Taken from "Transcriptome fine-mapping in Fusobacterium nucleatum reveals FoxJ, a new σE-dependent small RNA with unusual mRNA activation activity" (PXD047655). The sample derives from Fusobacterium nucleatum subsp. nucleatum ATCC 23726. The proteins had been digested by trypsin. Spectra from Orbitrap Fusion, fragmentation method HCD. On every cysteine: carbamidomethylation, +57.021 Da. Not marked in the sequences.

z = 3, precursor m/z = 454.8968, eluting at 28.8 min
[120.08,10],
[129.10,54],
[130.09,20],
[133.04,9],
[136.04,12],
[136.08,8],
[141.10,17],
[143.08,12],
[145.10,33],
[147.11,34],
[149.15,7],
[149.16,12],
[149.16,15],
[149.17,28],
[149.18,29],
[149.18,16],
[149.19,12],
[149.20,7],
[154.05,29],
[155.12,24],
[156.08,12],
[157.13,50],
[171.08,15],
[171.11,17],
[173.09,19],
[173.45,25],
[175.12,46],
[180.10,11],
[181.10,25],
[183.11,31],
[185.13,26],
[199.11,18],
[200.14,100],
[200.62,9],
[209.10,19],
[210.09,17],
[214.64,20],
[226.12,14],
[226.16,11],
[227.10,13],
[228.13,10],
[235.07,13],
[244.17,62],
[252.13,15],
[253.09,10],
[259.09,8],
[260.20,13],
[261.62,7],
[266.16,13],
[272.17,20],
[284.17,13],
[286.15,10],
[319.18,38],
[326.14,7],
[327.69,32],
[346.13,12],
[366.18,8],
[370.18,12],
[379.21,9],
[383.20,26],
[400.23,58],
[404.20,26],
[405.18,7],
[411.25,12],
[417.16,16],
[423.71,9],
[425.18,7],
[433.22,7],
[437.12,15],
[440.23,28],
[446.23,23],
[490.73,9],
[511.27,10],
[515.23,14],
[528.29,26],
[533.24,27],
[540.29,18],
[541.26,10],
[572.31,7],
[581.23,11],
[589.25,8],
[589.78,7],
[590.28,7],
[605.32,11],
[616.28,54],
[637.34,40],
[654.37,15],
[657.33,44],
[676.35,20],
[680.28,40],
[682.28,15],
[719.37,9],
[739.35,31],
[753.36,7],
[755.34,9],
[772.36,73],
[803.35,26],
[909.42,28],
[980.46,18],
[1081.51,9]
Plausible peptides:
  IAPTAHN[Deamidated]EQPQR (prob. 99%)
PTMs: deamidation on N7
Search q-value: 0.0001
Order not shown by the fragments: I1-A2, P10-Q11
Ion assignments: 157.13 [a_2], 175.12 [y_1], 185.13 [b_2], 200.62 [y_3^2+], 286.15 [y_2-17], 383.20 [y_3-17], 400.23 [y_3], 425.18 [int. TAHN[Deamidated]], 490.73 [y_8^2+], 511.27 [y_4-17], 528.29 [y_4], 541.26 [y_9^2+], 589.78 [y_10^2+], 590.28 [y_10^2+ 13C], 657.33 [y_5], 755.34 [y_6-17], 772.36 [y_6], 909.42 [y_7], 980.46 [y_8], 1081.51 [y_9]